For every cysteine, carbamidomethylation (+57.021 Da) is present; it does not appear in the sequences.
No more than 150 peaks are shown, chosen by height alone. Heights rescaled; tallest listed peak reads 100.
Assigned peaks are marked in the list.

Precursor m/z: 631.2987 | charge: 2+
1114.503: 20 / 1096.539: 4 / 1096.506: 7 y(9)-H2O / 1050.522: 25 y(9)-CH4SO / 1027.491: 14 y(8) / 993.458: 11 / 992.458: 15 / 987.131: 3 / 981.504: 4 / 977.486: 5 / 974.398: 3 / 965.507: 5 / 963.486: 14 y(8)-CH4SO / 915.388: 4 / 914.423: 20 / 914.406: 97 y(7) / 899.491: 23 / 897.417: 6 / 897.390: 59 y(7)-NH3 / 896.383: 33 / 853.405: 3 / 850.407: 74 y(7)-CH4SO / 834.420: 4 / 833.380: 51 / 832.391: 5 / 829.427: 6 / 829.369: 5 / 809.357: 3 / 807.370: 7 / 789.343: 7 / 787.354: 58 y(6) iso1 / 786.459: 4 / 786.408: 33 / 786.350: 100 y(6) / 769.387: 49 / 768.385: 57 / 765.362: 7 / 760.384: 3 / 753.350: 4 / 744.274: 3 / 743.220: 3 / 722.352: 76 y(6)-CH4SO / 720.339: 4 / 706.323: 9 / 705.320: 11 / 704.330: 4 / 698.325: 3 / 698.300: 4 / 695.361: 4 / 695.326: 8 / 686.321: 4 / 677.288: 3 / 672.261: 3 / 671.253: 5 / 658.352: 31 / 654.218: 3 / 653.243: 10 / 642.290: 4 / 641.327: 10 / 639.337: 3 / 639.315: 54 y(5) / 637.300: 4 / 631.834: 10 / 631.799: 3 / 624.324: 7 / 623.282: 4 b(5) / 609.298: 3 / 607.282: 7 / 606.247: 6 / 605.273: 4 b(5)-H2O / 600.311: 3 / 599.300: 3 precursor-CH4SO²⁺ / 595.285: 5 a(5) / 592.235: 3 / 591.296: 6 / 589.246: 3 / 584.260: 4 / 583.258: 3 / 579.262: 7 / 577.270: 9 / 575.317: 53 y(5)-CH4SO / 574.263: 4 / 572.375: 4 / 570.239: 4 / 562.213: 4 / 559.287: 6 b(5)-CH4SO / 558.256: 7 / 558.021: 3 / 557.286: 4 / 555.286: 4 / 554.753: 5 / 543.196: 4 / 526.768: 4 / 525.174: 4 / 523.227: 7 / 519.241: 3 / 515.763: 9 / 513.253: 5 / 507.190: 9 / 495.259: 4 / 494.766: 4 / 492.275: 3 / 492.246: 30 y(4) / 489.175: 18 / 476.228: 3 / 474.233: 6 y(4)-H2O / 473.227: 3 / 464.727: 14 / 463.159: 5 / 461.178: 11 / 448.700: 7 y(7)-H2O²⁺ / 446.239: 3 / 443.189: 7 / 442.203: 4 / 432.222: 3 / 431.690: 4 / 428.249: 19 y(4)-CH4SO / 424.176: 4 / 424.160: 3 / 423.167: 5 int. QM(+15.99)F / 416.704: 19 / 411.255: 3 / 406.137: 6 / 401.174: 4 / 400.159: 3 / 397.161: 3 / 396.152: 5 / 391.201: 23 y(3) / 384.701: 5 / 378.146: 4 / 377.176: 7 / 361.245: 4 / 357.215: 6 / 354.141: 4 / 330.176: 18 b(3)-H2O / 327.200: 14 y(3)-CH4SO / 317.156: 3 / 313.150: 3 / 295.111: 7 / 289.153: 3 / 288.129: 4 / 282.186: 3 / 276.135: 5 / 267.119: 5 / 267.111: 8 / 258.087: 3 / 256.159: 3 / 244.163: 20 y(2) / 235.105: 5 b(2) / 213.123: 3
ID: FSIQM(+15.99)FTM(+15.99)PK - 0.99
Monoisotopic mass: 1260.5883 Da
Error: -4.3 ppm
From protein: Uncharacterized LOC116054692 (LOC116054692, A0A8C9Y2M6)
Location: 916-925
Precursor neutral mass: 1260.583 Da
Order not shown by the fragments: F1-S2, P9-K10

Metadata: The sample was digested using trypsin. Instrument of acquisition: timsTOF Pro.